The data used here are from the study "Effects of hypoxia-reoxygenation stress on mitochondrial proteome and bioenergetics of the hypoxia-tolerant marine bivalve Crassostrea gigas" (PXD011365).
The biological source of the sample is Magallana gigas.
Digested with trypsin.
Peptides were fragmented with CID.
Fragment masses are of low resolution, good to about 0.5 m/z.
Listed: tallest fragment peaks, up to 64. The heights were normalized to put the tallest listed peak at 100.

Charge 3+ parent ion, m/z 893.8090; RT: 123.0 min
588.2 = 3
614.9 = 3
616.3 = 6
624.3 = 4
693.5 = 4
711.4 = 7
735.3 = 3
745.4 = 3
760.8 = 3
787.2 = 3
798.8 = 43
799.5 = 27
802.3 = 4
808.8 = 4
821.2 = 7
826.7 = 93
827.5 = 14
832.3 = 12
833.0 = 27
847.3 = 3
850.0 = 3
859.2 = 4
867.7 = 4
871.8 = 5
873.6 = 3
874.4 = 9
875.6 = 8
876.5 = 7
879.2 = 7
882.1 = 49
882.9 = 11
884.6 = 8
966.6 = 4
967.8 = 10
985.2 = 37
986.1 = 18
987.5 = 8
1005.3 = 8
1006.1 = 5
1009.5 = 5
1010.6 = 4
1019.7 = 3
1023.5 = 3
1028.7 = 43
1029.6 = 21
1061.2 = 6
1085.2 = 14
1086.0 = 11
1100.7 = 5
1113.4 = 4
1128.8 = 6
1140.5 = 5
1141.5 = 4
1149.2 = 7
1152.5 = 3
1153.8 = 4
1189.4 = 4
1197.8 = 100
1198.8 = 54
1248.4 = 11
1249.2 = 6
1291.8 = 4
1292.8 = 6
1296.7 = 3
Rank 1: PSTPQLSPQEEQEKLLEEGISIVK 0.99
Modified residues: none
Molecular formula: C117H195N29O42
Mass error: +1.4 ppm
Explained intensity: 38%
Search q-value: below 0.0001
Residues the ladder does not order: P8-K14, G19-K24
What each peak is:
616.3: y6
745.4: y7
874.4: y8
987.5: y9
1100.7: y10
985.2: y17++
1028.7: y18++
1085.2: y19++
1149.2: y20++
1197.8: y21++
798.8: y21+++
1248.4: y22++
1291.8: y23++
624.3: b6
711.4: b7
967.8: b17++